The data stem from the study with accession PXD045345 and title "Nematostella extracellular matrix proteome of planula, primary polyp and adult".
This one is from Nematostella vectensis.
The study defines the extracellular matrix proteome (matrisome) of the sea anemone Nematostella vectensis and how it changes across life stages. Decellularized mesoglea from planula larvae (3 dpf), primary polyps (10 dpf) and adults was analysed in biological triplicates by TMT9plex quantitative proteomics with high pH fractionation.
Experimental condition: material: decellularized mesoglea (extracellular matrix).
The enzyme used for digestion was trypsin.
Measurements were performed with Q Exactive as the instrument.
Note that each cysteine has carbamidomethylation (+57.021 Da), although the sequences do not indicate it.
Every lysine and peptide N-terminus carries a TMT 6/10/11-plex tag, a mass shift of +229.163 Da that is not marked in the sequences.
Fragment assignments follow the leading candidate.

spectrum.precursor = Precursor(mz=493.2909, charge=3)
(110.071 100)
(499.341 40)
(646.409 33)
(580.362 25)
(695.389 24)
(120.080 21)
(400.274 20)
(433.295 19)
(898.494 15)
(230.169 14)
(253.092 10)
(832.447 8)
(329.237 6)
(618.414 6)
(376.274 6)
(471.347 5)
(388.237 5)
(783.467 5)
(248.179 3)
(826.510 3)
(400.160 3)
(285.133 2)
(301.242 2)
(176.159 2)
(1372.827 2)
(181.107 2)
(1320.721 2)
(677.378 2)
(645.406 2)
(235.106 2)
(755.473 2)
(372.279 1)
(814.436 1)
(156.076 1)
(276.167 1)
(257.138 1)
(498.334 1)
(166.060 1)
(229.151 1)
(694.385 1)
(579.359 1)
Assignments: 110.071 (Imm-H) | 120.080 (Imm-F) | 230.169 (tag ion) | 253.092 (internal-HD) | 257.138 (internal-FH-CO) | 285.133 (internal-FH) | 301.242 (a1) | 329.237 (b1) | 372.279 (a2) | 376.274 (y1) | 400.160 (internal-FHD) | 400.274 (b2) | 433.295 (y2) | 471.347 (a3) | 499.341 (b3) | 580.362 (y3) | 618.414 (a4) | 646.409 (b4) | 677.378 (y4-H2O) | 695.389 (y4) | 755.473 (a5) | 783.467 (b5) | 814.436 (y5-H2O) | 832.447 (y5) | 898.494 (b6)
Sequence: VAVFHDFGK
Confidence: secure, 99%
Modifications: only the fixed ones; Molecular formula: C65[13C]8H110N14[15N]2O16; Monoisotopic mass: 1476.8495 Da; Precursor mass error: +0.9 ppm; Explained intensity: 93%; Protein's organism: Nematostella vectensis; Observed mass: 1476.851 Da